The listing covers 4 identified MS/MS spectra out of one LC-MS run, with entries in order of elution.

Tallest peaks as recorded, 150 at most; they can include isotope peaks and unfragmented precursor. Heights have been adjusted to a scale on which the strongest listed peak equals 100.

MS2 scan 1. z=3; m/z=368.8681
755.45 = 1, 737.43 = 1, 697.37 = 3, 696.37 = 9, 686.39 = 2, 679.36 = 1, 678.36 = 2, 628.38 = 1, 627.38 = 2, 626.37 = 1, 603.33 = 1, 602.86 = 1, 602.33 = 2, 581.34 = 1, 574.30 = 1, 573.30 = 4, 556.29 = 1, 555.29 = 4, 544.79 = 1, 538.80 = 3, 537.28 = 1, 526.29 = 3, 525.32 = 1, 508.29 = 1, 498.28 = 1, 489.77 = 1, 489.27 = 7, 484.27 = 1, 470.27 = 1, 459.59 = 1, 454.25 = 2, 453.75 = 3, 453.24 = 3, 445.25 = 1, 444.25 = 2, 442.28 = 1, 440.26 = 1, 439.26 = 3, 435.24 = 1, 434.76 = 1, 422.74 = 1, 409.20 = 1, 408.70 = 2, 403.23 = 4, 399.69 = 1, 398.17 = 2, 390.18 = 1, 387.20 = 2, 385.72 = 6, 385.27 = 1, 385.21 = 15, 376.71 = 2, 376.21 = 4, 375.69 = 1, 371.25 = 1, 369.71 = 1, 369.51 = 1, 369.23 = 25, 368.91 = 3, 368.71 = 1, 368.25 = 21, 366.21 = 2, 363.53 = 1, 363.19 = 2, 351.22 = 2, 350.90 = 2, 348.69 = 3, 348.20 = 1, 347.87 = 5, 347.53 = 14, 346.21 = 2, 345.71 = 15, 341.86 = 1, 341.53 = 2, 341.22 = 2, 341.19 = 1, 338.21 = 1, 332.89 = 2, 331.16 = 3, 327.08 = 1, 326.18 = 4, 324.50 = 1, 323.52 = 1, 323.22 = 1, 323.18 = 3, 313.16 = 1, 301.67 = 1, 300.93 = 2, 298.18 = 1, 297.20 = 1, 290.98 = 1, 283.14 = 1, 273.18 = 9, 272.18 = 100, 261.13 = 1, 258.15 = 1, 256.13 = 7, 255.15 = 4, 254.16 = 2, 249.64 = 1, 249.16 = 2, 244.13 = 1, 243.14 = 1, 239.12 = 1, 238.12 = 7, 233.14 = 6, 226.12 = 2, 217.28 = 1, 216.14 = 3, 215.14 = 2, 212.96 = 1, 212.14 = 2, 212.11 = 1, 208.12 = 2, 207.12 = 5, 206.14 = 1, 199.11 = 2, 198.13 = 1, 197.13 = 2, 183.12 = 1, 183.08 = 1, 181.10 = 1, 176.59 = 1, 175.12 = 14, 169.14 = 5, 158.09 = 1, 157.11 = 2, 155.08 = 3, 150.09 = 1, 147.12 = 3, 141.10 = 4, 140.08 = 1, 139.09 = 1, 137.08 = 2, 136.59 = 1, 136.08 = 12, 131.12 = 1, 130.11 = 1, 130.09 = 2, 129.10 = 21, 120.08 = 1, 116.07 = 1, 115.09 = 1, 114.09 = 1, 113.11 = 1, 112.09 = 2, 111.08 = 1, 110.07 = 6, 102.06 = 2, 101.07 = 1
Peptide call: M[Oxidation]IEISKDPR
Confidence: 0.99
Also possible: none found
Calculated mass: 1103.5645 Da
Precursor mass error: +16.2 ppm
Fragment ions: 102.06 imm E, 112.09 imm R-NH3, 136.59 y2(2+), 157.11 y1-H2O, 158.09 y1-NH3, 175.12 y1, 197.13 b2-CH4SO, 233.14 a2, 249.64 y4-NH3(2+), 254.16 y2-H2O, 255.15 y2-NH3, 258.15 y4(2+), 261.13 b2, 272.18 y2, 273.18 y2 iso1, 301.67 y5(2+), 313.16 SKD-H2O internal, 326.18 b3-CH4SO, 331.16 SKD internal, 341.19 KDP internal, 347.53 prec-CH4SO(3+), 347.87 prec-CH4SO(3+) iso1, 348.20 prec-CH4SO(3+) iso2, 363.19 prec-NH3(3+), 363.53 prec-NH3(3+) iso1, 387.20 y3, 390.18 b3, 408.70 b7-NH3(2+), 409.20 b7-NH3(2+) iso1, 422.74 y7(2+), 439.26 b4-CH4SO, 440.26 b4-CH4SO iso1, 444.25 ISKD internal, 445.25 ISKD internal iso1, 470.27 y8-H2O(2+), 526.29 b5-CH4SO, 602.33 y5, 603.33 y5 iso1

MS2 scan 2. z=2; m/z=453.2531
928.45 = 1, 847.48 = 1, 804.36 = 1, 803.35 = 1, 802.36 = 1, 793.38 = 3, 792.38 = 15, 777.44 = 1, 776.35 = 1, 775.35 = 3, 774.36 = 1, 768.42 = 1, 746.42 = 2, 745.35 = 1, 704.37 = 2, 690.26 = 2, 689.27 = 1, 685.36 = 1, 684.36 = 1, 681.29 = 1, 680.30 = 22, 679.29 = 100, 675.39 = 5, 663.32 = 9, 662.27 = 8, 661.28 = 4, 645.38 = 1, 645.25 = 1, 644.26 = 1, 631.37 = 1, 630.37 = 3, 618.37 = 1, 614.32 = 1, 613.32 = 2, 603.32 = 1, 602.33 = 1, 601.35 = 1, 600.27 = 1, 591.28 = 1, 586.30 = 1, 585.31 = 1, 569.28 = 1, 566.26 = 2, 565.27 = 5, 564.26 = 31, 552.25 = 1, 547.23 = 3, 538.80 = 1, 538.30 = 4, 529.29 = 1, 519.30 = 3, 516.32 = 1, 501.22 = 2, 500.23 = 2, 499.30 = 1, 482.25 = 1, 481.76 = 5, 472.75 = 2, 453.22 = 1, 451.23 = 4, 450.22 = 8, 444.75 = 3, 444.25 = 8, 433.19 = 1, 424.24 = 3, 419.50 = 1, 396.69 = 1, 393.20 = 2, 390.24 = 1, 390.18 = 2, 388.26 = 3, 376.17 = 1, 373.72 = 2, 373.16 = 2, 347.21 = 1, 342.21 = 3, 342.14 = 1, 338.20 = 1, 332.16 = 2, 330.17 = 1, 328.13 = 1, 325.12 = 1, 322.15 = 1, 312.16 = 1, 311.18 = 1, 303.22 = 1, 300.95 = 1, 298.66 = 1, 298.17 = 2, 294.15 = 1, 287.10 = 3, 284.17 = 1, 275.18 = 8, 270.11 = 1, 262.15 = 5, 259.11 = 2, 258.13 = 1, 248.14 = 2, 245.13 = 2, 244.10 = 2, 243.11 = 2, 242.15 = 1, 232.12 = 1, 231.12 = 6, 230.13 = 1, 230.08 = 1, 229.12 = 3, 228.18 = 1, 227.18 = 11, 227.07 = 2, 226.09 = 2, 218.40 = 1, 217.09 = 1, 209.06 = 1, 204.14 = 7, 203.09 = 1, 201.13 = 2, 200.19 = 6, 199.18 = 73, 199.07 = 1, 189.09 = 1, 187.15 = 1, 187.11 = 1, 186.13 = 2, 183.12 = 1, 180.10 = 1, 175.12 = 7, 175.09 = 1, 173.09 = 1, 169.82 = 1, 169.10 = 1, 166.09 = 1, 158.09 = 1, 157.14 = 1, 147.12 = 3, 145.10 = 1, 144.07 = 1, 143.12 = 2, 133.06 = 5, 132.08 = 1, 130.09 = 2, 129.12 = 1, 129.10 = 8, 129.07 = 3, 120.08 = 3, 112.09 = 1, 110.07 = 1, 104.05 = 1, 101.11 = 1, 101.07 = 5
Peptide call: QFNQIAGK
Confidence: 0.90
Also possible: none found
Calculated mass: 904.4767 Da
Precursor mass error: +16.5 ppm
Fragment ions: 101.07 a1, 101.11 imm K, 120.08 imm F, 129.10 y1-H2O, 130.09 y1-NH3, 147.12 y1, 186.13 y2-H2O, 187.11 y2-NH3, 204.14 y2, 248.14 a2, 258.13 b2-H2O, 259.11 b2-NH3, 275.18 y3, 373.16 b3-NH3, 388.26 y4, 390.18 b3, 444.25 prec-H2O(2+), 444.75 prec-H2O(2+) iso1, 499.30 y5-NH3, 500.23 b4-H2O, 501.22 b4-NH3, 516.32 y5, 613.32 b5-H2O, 630.37 y6, 631.37 y6 iso1, 684.36 b6-H2O, 685.36 b6-H2O iso1, 777.44 y7

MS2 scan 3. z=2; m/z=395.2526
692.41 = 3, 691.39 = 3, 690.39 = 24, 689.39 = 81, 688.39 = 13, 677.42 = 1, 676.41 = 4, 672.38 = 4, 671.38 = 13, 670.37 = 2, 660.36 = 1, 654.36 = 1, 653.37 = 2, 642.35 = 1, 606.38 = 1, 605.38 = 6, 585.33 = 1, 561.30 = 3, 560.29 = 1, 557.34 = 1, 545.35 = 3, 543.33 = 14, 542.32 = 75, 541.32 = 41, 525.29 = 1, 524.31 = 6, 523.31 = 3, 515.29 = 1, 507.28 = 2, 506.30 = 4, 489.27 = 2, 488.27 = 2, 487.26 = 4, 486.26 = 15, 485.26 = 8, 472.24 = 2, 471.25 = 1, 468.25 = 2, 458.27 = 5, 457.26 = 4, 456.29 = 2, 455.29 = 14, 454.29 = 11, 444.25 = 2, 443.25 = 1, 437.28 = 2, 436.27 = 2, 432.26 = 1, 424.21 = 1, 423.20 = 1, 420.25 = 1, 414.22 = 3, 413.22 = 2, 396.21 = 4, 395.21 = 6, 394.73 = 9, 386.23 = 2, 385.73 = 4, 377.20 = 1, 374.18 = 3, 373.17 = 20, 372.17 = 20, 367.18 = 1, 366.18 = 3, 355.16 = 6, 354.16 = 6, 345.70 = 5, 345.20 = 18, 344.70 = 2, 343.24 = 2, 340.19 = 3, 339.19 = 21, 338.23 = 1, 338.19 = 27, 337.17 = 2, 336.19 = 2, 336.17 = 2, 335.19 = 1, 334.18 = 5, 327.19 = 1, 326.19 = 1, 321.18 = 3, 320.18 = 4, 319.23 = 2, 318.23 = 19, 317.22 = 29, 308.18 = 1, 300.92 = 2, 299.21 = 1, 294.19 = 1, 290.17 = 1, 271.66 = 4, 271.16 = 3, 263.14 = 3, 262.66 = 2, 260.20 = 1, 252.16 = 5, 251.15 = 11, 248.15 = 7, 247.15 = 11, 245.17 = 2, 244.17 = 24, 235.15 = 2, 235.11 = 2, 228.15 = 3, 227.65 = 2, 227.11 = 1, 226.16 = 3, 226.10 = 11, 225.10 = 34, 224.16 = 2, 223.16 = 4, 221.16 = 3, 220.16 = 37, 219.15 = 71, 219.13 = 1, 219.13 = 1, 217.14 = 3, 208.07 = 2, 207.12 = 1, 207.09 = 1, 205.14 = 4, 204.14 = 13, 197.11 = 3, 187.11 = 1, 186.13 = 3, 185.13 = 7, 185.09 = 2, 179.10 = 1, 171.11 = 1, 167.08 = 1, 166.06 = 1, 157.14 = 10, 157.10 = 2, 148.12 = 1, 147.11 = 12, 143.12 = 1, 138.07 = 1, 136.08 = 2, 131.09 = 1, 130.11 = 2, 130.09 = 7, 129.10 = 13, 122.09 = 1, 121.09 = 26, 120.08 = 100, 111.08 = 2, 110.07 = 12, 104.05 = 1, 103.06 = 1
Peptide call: LAVYVPK
Confidence: 0.90
Also possible: none found
Calculated mass: 788.4796 Da
Precursor mass error: +13.9 ppm
Fragment ions: 129.10 y1-H2O, 130.09 y1-NH3, 130.11 y1-H2O iso1, 131.09 y1-NH3 iso1, 136.08 imm Y, 147.11 y1, 148.12 y1 iso1, 157.14 a2, 185.13 b2, 226.16 y2-H2O, 244.17 y2, 245.17 y2 iso1, 343.24 y3, 506.30 y4, 605.38 y5, 606.38 y5 iso1, 676.41 y6, 677.42 y6 iso1

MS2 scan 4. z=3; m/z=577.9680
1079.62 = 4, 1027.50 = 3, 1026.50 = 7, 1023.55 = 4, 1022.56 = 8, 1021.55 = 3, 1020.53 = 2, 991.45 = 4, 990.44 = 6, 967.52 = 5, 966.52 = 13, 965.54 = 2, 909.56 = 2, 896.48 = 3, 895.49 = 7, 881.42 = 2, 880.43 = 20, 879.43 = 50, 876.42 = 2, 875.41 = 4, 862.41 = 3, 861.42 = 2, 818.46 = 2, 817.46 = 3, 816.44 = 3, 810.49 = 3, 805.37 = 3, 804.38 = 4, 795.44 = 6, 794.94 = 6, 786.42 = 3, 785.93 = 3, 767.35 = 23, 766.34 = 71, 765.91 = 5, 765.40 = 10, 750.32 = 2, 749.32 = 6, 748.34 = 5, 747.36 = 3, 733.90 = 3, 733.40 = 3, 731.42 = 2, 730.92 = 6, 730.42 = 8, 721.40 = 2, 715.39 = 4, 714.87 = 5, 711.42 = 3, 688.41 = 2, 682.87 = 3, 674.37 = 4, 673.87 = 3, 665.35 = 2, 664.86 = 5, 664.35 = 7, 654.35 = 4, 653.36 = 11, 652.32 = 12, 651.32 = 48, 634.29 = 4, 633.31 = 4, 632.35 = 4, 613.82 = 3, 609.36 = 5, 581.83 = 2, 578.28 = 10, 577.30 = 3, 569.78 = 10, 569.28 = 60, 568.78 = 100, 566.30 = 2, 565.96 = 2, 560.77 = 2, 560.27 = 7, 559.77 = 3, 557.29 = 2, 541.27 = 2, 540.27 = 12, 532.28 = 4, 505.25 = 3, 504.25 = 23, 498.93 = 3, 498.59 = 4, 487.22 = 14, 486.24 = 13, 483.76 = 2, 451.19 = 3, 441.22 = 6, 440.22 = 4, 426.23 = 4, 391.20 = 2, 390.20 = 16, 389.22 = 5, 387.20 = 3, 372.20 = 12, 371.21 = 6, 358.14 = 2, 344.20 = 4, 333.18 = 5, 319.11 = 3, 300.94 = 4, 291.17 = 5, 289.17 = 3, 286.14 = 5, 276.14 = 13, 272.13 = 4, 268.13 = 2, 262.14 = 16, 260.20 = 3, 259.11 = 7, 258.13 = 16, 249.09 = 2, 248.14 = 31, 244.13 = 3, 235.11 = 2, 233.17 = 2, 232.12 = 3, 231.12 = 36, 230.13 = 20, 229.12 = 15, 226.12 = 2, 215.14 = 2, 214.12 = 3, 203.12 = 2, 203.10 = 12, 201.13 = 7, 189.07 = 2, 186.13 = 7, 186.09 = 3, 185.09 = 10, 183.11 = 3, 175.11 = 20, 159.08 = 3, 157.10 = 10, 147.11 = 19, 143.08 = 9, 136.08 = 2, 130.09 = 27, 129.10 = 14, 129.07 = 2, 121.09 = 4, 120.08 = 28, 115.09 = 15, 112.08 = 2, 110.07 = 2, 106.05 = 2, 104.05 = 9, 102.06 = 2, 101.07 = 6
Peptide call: TTTTTM[Oxidation]IAEILNHNR
Confidence: 0.90
Also possible: none found
Calculated mass: 1730.8621 Da
Precursor mass error: +11.6 ppm
Fragment ions: 102.06 imm E, 104.05 imm M, 110.07 imm H, 175.11 a2, 185.09 b2-H2O, 203.10 b2, 286.14 b3-H2O, 289.17 y2, 387.20 b4-H2O, 426.23 y3, 483.76 y8(2+), 540.27 y4, 541.27 y4 iso1, 581.83 y10-CH4SO(2+), 613.82 y10(2+), 632.35 y11-CH4SO(2+), 653.36 y5, 664.35 y11(2+), 664.86 y11(2+) iso1, 665.35 y11(2+) iso2, 682.87 y12-CH4SO(2+), 714.87 y12(2+), 733.40 y13-CH4SO(2+), 733.90 y13-CH4SO(2+) iso1, 765.40 y13(2+), 895.49 y7, 966.52 y8, 967.52 y8 iso1, 1079.62 y9
Likely also present: QFLDFNGADK, 2+, precursor 577.78. Ions: 147.11 y1, 262.14 y2, 276.14 b2, 333.18 y3, 389.22 b3, 390.20 y4, 504.25 y5, 651.32 b5, 766.34 y7, 879.43 y8, 1026.50 y9

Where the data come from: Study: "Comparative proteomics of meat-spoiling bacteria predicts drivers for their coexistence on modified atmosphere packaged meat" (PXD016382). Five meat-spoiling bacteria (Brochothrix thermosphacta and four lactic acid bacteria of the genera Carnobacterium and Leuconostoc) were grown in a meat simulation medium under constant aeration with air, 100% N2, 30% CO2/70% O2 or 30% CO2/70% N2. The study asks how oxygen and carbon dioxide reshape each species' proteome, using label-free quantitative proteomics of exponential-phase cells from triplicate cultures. Sample conditions: material: bacterial cells; medium: meat simulation medium; time: exponential growth phase. The sample was digested using trypsin. Instrument: Q Exactive HF-X (fragmentation by HCD).